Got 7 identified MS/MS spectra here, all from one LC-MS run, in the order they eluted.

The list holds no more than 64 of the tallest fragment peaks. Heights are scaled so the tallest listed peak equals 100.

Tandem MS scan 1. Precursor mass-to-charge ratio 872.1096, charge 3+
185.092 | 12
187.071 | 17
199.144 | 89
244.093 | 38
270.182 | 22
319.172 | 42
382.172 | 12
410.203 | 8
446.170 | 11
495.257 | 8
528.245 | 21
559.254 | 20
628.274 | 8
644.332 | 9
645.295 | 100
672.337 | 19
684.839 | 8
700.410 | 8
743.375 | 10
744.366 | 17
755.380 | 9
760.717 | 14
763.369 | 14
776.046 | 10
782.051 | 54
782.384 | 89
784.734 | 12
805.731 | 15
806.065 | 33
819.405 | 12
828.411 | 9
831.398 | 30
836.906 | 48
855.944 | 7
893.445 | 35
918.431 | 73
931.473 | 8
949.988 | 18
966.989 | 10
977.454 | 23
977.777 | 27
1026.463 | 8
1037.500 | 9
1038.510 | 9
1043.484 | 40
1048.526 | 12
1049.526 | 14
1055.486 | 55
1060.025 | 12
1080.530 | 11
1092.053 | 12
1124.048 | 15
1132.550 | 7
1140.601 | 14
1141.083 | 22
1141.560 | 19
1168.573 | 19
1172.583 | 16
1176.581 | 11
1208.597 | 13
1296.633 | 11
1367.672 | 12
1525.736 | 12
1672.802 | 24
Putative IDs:
  VVAPSGGM(+15.99)LIFSAAQLHSSVPNDSGR with an M+1 precursor | 99%
Calculated monoisotopic mass: 2612.3017 Da | From protein: Phytanoyl-CoA dioxygenase family protein (FRAAL6244, Q0RCF8)
Ions assigned: 185.092 -> internal-PS, 199.144 -> b(2), 270.182 -> b(3), 319.172 -> y(3), 446.170 -> internal-PSGGM(+15.99), 528.245 -> y(10) 2+, 559.254 -> internal-PSGGM(+15.99)L, 628.274 -> y(6)-NH3, 645.295 -> y(6), 744.366 -> y(7), 763.369 -> y(15) 2+, 782.051 -> y(23) 3+, 782.384 -> y(23) 3+ isotope, 805.731 -> y(24) 3+, 806.065 -> y(24) 3+ isotope, 831.398 -> y(8), 836.906 -> y(16) 2+, 893.445 -> y(17) 2+, 918.431 -> y(9), 949.988 -> y(18) 2+, 1048.526 -> y(21)-CH4SO 2+, 1055.486 -> y(10), 1080.530 -> y(21) 2+, 1092.053 -> y(22)-CH4SO 2+, 1124.048 -> y(22) 2+, 1168.573 -> y(11), 1172.583 -> y(23) 2+, 1296.633 -> y(12), 1367.672 -> y(13), 1525.736 -> y(15), 1672.802 -> y(16)

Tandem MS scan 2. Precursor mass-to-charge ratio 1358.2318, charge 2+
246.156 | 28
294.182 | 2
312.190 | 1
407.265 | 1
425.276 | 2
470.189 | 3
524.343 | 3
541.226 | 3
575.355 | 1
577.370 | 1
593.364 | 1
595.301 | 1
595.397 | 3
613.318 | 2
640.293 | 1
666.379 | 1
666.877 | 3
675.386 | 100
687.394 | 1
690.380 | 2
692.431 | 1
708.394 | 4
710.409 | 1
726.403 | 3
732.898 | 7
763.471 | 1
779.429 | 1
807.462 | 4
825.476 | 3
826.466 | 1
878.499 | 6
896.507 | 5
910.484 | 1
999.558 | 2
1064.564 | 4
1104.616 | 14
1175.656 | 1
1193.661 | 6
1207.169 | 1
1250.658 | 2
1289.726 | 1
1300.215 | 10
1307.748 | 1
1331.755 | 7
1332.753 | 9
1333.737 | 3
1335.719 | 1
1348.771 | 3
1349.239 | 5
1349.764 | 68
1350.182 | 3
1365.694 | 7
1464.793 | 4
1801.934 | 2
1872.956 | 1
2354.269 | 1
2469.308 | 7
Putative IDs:
  DSVPLTIVAPAADDPPRGGVVVVQDAR with an M+1 precursor | 90%
Calculated monoisotopic mass: 2713.4399 Da | From protein: Dienelactone hydrolase domain-containing protein (FRAAL2875, Q0RLT5)
Ions assigned: 246.156 -> y(2), 294.182 -> internal-PLT-H2O, 312.190 -> internal-PLT, 425.276 -> internal-PLTI, 470.189 -> internal-PAADD, 524.343 -> internal-PLTIV, 613.318 -> b(6), 666.379 -> y(13)-H2O 2+, 666.877 -> y(13)-NH3 2+, 675.386 -> y(13) 2+, 708.394 -> b(7)-H2O, 726.403 -> b(7), 732.898 -> y(14) 2+, 807.462 -> b(8)-H2O, 825.476 -> b(8), 878.499 -> b(9)-H2O, 896.507 -> b(9), 999.558 -> y(10), 1207.169 -> y(24) 2+, 1250.658 -> b(13), 1300.215 -> y(26) 2+, 1331.755 -> y(13)-H2O, 1332.753 -> y(13)-H2O isotope, 1349.764 -> y(13), 1365.694 -> b(14), 1464.793 -> y(14), 1801.934 -> y(18)-NH3, 1872.956 -> y(19)-NH3, 2354.269 -> b(24), 2469.308 -> b(25)

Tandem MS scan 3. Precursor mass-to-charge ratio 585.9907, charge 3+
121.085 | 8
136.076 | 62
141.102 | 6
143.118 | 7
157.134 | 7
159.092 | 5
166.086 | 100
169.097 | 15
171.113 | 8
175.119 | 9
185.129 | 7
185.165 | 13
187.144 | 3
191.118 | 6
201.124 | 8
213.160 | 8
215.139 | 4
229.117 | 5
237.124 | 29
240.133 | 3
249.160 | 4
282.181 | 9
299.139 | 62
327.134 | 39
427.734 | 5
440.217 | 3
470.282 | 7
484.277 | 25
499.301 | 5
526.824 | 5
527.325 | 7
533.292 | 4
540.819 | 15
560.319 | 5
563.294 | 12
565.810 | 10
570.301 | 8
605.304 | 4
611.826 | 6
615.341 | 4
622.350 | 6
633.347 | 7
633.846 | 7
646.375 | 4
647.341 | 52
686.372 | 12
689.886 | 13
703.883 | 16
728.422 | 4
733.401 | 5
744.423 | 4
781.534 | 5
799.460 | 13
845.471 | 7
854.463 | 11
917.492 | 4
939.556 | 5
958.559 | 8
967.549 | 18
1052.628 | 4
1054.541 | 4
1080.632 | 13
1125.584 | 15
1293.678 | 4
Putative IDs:
  YYIGGLLHHAPALLAF | 99%
Calculated monoisotopic mass: 1754.9508 Da | From protein: Glutamine synthetase (glnA, Q0RFE4)
Ions assigned: 136.076 -> Imm-Y, 141.102 -> internal-AP-CO, 143.118 -> internal-IG-CO, 157.134 -> internal-AL-CO, 166.086 -> y(1), 169.097 -> internal-AP, 171.113 -> internal-IG, 185.129 -> internal-AL, 237.124 -> y(2), 240.133 -> internal-APA, 282.181 -> internal-PAL, 299.139 -> a(2), 327.134 -> b(2), 440.217 -> b(3), 563.294 -> b(10) 2+, 611.826 -> b(11) 2+, 647.341 -> b(12) 2+, 703.883 -> b(13) 2+, 917.492 -> b(8), 1054.541 -> b(9), 1125.584 -> b(10), 1293.678 -> b(12)

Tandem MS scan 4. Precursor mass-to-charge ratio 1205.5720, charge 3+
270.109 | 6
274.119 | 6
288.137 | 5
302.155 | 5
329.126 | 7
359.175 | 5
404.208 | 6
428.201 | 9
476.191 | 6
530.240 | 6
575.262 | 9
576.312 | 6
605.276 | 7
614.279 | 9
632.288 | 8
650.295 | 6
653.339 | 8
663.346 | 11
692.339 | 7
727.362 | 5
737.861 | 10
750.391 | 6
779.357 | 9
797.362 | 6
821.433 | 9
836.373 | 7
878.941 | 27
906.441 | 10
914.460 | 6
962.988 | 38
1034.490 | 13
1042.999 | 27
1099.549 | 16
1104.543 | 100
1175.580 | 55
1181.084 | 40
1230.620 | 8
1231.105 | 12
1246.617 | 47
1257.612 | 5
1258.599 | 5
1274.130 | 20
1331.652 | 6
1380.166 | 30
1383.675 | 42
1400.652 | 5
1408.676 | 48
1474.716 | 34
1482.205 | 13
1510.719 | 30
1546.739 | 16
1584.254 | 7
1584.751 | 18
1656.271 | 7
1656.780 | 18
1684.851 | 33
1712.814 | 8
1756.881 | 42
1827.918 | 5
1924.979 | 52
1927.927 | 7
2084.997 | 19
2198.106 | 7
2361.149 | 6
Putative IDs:
  AMVGSFGFGPDSVYLC(+57.02)PAPLYHAAPTGWSTATQR with an M+2 precursor | 99%
Calculated monoisotopic mass: 3611.6966 Da | From protein: Acyl-CoA synthetase, long-chain fatty acid:CoA ligase (FRAAL1640, Q0RQ81)
Ions assigned: 270.109 -> internal-GPD, 274.119 -> internal-WS, 288.137 -> internal-MVG, 302.155 -> b(3), 329.126 -> internal-C(+57.02)PA, 359.175 -> b(4), 428.201 -> b(5)-H2O, 575.262 -> b(6)-H2O, 576.312 -> y(5), 632.288 -> b(7)-H2O, 650.295 -> b(7), 653.339 -> internal-PLYHAA, 663.346 -> y(6), 692.339 -> y(13) 2+, 779.357 -> b(8)-H2O, 797.362 -> b(8), 836.373 -> b(9)-H2O, 878.941 -> y(16) 2+, 906.441 -> y(8), 914.460 -> y(17) 2+, 962.988 -> y(18) 2+, 1034.490 -> y(19)-NH3 2+, 1042.999 -> y(19) 2+, 1099.549 -> y(20) 2+, 1104.543 -> y(10), 1175.580 -> y(11), 1181.084 -> y(21) 2+, 1230.620 -> y(22) 2+, 1246.617 -> y(12), 1274.130 -> y(23) 2+, 1331.652 -> y(24) 2+, 1380.166 -> y(25) 2+, 1383.675 -> y(13), 1408.676 -> y(26) 2+, 1482.205 -> y(27) 2+, 1510.719 -> y(28) 2+, 1546.739 -> y(14), 1584.254 -> y(29) 2+, 1584.751 -> y(29) 2+ isotope, 1656.271 -> y(31) 2+, 1656.780 -> y(31) 2+ isotope, 1756.881 -> y(16), 1827.918 -> y(17), 1924.979 -> y(18), 2084.997 -> y(19), 2198.106 -> y(20), 2361.149 -> y(21)

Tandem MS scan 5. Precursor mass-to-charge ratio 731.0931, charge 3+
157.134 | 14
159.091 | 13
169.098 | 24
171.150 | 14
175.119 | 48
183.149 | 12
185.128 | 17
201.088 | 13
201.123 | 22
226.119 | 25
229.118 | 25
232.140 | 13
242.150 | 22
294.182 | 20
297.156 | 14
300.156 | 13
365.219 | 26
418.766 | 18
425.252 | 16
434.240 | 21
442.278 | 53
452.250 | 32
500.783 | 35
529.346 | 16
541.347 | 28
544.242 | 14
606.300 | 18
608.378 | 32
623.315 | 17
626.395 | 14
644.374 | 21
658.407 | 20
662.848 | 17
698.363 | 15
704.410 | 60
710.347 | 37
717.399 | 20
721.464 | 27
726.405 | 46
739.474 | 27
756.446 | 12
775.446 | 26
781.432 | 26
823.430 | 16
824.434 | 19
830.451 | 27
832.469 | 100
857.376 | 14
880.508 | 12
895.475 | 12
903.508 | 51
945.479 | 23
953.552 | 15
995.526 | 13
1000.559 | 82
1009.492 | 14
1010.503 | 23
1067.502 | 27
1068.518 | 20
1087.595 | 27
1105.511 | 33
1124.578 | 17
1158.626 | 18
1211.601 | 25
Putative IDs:
  LAGLGLTLPPVASPAGAYVPAVR with an M+1 precursor | 99%
Calculated monoisotopic mass: 2189.2572 Da | From protein: Translation initiation inhibitor putative signal peptide (FRAAL6552, Q0RBK9)
Ions assigned: 157.134 -> a(2), 169.098 -> internal-PA, 175.119 -> y(1), 185.128 -> b(2), 226.119 -> internal-PAG, 242.150 -> b(3), 294.182 -> internal-PPV, 297.156 -> internal-PAGA, 365.219 -> internal-PPVA, 425.252 -> y(4)-NH3, 442.278 -> y(4), 452.250 -> internal-PPVAS, 500.783 -> y(10) 2+, 541.347 -> y(5), 608.378 -> b(7)-H2O, 704.410 -> y(6), 717.399 -> y(15)-H2O 2+, 721.464 -> b(8)-H2O, 726.405 -> y(15) 2+, 739.474 -> b(8), 775.446 -> y(7), 832.469 -> y(8), 903.508 -> y(9), 1000.559 -> y(10), 1087.595 -> y(11), 1158.626 -> y(12)

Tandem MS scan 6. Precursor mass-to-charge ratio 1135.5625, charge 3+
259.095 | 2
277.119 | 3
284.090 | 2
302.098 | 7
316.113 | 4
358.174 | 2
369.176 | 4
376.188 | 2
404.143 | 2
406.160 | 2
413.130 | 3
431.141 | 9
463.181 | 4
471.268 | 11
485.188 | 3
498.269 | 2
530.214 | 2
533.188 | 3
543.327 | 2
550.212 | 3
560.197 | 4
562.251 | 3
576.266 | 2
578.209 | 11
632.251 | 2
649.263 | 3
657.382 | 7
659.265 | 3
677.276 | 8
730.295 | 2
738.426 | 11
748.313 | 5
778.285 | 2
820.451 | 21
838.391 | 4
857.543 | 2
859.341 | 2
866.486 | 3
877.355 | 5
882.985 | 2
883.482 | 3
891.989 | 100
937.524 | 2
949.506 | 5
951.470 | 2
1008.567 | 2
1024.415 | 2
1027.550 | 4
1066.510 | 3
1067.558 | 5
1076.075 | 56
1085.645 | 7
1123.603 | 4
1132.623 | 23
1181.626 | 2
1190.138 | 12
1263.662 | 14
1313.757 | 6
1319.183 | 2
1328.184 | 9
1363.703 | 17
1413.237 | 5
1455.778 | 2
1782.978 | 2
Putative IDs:
  DGEEFVAEFDLPGVDPASVDLDVERNVLTVR with an M+2 precursor | 99%
Calculated monoisotopic mass: 3401.6627 Da | From protein: Molecular chaperone Hsp18 (Small heat shock protein) (Hsp18, Q0RIJ5)
Ions assigned: 259.095 -> internal-EE, 277.119 -> internal-EF, 284.090 -> b(3)-H2O, 302.098 -> b(3), 316.113 -> internal-GEE, 358.174 -> internal-EFV-H2O, 369.176 -> internal-PGVD, 376.188 -> internal-EFV, 406.160 -> internal-EEF, 413.130 -> b(4)-H2O, 431.141 -> b(4), 463.181 -> internal-GEEF, 543.327 -> y(9) 2+, 550.212 -> a(5), 560.197 -> b(5)-H2O, 578.209 -> b(5), 657.382 -> y(11) 2+, 659.265 -> b(6)-H2O, 677.276 -> b(6), 730.295 -> b(7)-H2O, 748.313 -> b(7), 857.543 -> y(7), 859.341 -> b(8)-H2O, 877.355 -> b(8), 882.985 -> y(16)-H2O 2+, 883.482 -> y(16)-NH3 2+, 891.989 -> y(16) 2+, 949.506 -> y(17) 2+, 1024.415 -> b(9), 1027.550 -> y(19) 2+, 1067.558 -> y(20)-NH3 2+, 1076.075 -> y(20) 2+, 1085.645 -> y(9), 1123.603 -> y(21)-H2O 2+, 1132.623 -> y(21) 2+, 1181.626 -> y(22)-NH3 2+, 1190.138 -> y(22) 2+, 1263.662 -> y(23) 2+, 1313.757 -> y(11), 1319.183 -> y(24)-H2O 2+, 1328.184 -> y(24) 2+, 1363.703 -> y(25) 2+, 1413.237 -> y(26) 2+, 1782.978 -> y(16)

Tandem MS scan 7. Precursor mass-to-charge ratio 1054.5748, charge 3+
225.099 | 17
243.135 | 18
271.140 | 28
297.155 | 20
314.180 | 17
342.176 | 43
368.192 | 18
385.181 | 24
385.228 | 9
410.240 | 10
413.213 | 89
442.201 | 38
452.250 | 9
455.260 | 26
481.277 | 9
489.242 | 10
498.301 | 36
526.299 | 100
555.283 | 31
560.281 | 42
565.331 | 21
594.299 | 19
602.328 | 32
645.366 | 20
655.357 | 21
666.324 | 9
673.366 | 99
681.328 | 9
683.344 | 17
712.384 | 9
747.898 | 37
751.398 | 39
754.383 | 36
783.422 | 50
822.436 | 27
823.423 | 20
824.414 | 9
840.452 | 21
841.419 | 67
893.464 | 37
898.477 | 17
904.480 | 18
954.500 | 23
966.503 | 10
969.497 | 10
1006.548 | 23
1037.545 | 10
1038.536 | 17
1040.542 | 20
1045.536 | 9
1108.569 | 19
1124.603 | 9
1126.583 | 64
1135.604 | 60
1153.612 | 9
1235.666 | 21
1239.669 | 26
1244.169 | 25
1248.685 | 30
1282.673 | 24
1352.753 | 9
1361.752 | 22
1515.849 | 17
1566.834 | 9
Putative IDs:
  AAGAAAIFPPGTVIADAALELLATLSAQLGHSAA with an M+2 precursor | 90%
Calculated monoisotopic mass: 3158.6976 Da | From protein: methylmalonyl-CoA mutase (mutB, Q0RFZ8)
Ions assigned: 225.099 -> internal-HS, 243.135 -> internal-LE, 271.140 -> b(4), 314.180 -> a(5), 342.176 -> b(5), 385.181 -> y(4), 413.213 -> b(6), 442.201 -> y(5), 452.250 -> internal-PPGTV, 498.301 -> a(7), 526.299 -> b(7), 555.283 -> y(6), 565.331 -> internal-PPGTVI, 645.366 -> a(8), 655.357 -> b(8)-H2O, 666.324 -> y(7)-NH3, 673.366 -> b(8), 683.344 -> y(7), 754.383 -> y(8), 841.419 -> y(9), 954.500 -> y(10), 1006.548 -> y(32) 3+, 1037.545 -> y(11)-H2O, 1108.569 -> y(12)-H2O, 1124.603 -> b(13), 1126.583 -> y(12), 1235.666 -> y(26)-NH3 2+, 1239.669 -> y(13), 1244.169 -> y(26) 2+, 1352.753 -> y(14)

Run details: Source organism: Frankia alni ACN14a. The sample: strain: ACN14a. Digestion: trypsin. Mass spectrometer: Q Exactive.